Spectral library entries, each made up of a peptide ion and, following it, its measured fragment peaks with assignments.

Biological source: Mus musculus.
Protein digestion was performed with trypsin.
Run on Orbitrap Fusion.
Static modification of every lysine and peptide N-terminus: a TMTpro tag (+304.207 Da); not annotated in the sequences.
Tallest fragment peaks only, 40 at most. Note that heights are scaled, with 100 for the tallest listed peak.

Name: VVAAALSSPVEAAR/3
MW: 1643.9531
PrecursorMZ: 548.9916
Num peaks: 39
112.936 13
113.029 11
114.270 13
119.006 16
120.500 13
121.309 17
124.480 16
124.557 18
136.164 14
136.224 14
137.462 15
143.145 17
158.122 19
158.690 16
162.193 17
162.515 19
165.515 22
175.119 25 y1
181.535 55
182.419 20
202.930 18
213.152 20
219.199 21
228.322 23
232.768 22
404.284 57 b1
435.738 25
446.237 33 y4
457.440 23
503.353 51 b2
519.005 25
574.390 80 b3
642.360 57 y6
645.428 100 b4
716.465 50 b5
745.755 25
816.420 50 y8
1295.650 25
1449.376 25
Probability: 99%

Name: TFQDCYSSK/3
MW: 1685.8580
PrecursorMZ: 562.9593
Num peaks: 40
119.049 5
120.081 32 imm. F
136.076 100 imm. Y
149.178 5
149.188 8
149.198 4
191.049 4
223.108 5
227.067 7
230.171 12
239.086 9
244.094 10 int. QD
268.165 4
276.135 4 int. FQ
305.215 14 cleaved tag
341.199 5
362.237 5
374.136 10
378.268 5 a1
388.253 12
398.713 4
405.260 6
406.263 71 b1
451.321 41 y1
525.337 10 a2
535.321 6 b2-18
537.351 4
538.354 50 y2
553.332 54 b2
570.359 12
589.364 7
625.386 47 y3
653.397 5 a3
681.391 19 b3
779.391 5 b4-17
788.450 9 y4
796.418 45 b4
865.440 8
871.433 7 a5
899.427 29 b5
Probability: 99%

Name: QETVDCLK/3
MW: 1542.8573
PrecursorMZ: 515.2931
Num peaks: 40
145.699 9
149.150 12
149.154 14
149.159 19
149.163 18
149.168 37
149.173 27
149.177 47
149.188 74
149.193 22
149.197 34
149.202 21
149.207 20
149.212 19
149.221 15
149.234 9
181.543 83
195.692 10
205.157 10
305.216 19 cleaved tag
309.184 14
314.668 23
433.275 53 b1
451.322 100 y1
490.121 12
534.321 13 a2
562.317 59 b2
564.406 21 y2
575.983 11
635.371 15 a3
645.355 47 b3-18
660.839 14
663.366 60 b3
667.415 15 y3
671.023 11
727.701 11
782.442 22 y4
853.114 11
974.372 13
1331.044 11
Probability: 99%

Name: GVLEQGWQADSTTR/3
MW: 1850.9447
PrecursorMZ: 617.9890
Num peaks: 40
158.093 7 y1-17
159.092 92 imm. W
170.061 14
175.119 22 y1
181.536 10
187.087 9
216.114 8 int. GW-28
230.171 5
240.099 9
243.135 6 int. LE
244.109 10 int. GW
259.141 9 y2-17
276.167 6 y2
298.105 6
298.120 6
305.215 7 cleaved tag
362.237 31 b1
380.684 6 y7-18^2
433.311 22 a2
438.178 5
446.238 5 y4-18
451.322 7
461.306 100 b2
464.248 53 y4
546.396 10 a3
564.406 9
574.391 69 b3
579.276 25 y5
650.313 52 y6
663.476 6
675.438 8 a4
703.433 42 b4
760.361 7 y7-18
761.347 21 y7-17
778.372 41 y7
831.493 19 b5
888.513 31 b6
964.450 8 y8
1021.473 26 y9
1132.506 5 y10-17
Probability: 99%

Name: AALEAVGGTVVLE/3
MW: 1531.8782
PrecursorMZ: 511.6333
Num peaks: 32
111.280 8
121.601 8
122.460 10
136.616 10
145.944 10
148.061 41 y1
163.855 12
181.545 47
182.650 11
185.165 13
211.736 13
247.273 13
297.156 19
320.124 14
329.542 13
345.213 30
376.253 19 b1
380.732 17
447.291 60 b2
560.373 45 b3
582.335 15
586.590 13
614.116 13
621.734 14
637.973 16
689.417 100 b4
732.464 16 a5
760.455 95 b5
859.527 17 b6
1056.603 16 b9-18
1102.667 14
1221.685 13
Probability: 99%

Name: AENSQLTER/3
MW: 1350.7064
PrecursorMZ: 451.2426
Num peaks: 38
110.156 7
112.197 6
114.541 6
120.834 5
143.211 7
143.216 8
151.795 8
160.563 8
169.557 9
175.119 23 y1
175.903 9
179.711 10
180.917 9
181.544 100
187.888 8
204.123 9
204.442 8
208.396 8
220.126 10
228.640 10
282.351 10
288.142 9
297.754 10
305.215 10 cleaved tag
348.257 11 a1
358.634 11
376.252 41 b1
405.210 20 y3
505.296 20 b2
518.294 34 y4
527.196 10
545.428 11
619.340 21 b3
688.360 11 b4-18
941.921 11
943.986 13
1135.582 11
1238.674 12
Probability: 99%